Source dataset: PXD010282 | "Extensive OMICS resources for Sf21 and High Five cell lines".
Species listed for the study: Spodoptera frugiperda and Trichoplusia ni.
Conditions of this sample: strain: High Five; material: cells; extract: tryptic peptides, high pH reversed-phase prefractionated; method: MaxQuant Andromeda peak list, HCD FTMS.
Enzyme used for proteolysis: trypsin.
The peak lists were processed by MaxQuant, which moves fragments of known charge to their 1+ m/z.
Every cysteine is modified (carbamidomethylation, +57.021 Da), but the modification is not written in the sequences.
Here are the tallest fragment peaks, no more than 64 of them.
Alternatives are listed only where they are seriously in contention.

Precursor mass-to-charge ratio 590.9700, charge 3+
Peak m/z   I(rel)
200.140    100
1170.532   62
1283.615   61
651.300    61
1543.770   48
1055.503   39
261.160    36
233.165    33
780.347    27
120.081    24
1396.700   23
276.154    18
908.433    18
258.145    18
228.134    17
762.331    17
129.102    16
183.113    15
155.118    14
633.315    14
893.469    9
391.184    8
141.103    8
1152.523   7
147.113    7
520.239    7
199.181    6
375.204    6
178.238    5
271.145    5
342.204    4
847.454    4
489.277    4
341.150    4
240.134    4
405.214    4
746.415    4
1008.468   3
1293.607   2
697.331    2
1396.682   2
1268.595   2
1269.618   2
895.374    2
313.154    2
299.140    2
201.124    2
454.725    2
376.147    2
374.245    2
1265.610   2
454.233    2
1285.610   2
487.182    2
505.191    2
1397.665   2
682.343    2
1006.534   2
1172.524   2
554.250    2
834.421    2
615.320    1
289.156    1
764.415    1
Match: NIFLIDFKEPYDEK (high)
Chemical formula: C84H123N17O25; Error: +0.3 ppm; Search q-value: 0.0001; Organism: Trichoplusia ni; Order not shown by the fragments: N1-I2
Fragment matches:
y(1)	147.11
y(2)	276.15
y(3)	391.18
y(4)	554.25
y(5)	651.30
y(6)	780.35
y(7)	908.43
y(7)^2	454.73
y(8)	1055.50
y(9)	1170.53
y(10)	1283.62
y(11)	1396.70
y(12)	1543.77
b(2)	228.13
b(3)	375.20
y(1)-18	129.10
y(2)-18	258.15
y(6)-18	762.33
y(9)-18	1152.52
y(10)-18	1265.61
y(10)-18^2	633.32
b(11)-17^2	682.34
a(2)	200.14
internal IF-28	233.17
internal IF	261.16
internal LID	342.20
internal IFL	374.25
internal FKE	405.21
internal EPYD	505.19
internal DFKE	520.24
immonium F	120.08